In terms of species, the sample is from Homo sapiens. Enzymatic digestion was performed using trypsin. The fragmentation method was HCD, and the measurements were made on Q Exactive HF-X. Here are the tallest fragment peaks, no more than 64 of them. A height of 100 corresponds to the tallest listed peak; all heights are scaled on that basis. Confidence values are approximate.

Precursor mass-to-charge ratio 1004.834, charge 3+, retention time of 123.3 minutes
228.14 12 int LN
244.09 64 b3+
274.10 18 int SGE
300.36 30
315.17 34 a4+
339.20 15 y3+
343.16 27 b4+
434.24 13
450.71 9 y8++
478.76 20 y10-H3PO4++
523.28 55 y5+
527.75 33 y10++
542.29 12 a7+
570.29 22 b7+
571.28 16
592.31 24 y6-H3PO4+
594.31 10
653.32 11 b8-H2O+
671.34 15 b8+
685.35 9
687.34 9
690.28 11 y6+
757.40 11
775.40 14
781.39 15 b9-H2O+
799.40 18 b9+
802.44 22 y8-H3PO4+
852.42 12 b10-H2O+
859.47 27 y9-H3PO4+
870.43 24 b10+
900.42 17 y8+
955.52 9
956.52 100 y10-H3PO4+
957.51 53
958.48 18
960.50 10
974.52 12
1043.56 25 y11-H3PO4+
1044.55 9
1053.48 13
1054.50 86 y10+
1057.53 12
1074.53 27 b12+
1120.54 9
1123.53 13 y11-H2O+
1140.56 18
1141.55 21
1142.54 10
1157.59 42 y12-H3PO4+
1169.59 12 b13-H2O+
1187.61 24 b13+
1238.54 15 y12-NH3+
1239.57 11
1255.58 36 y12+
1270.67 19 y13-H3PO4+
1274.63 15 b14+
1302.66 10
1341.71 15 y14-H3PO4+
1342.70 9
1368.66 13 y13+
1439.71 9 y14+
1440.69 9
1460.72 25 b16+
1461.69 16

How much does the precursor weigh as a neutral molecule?
3011.480 Da, found by subtracting 1.00728 from the m/z and multiplying the difference by 3.

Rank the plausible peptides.
* DAGVGGLTQAGFLSGELALNSPGPLS[Phospho]PSGMK[Label:2H(4)] [very strong]

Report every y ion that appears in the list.
y3, y5, y6, y8, y10, y12, y13 and y14.

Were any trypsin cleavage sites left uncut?
No missed sites.

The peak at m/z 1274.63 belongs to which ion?
It is b14+ at m/z 1274.63: the first 14 residues (DAGVGGLTQAGFLS), charge 1+.

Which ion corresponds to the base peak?
m/z 956.52, ion y10-H3PO4+, the last 10 residues (PGPLSPSGMK), charge 1+ after loss of phosphoric acid.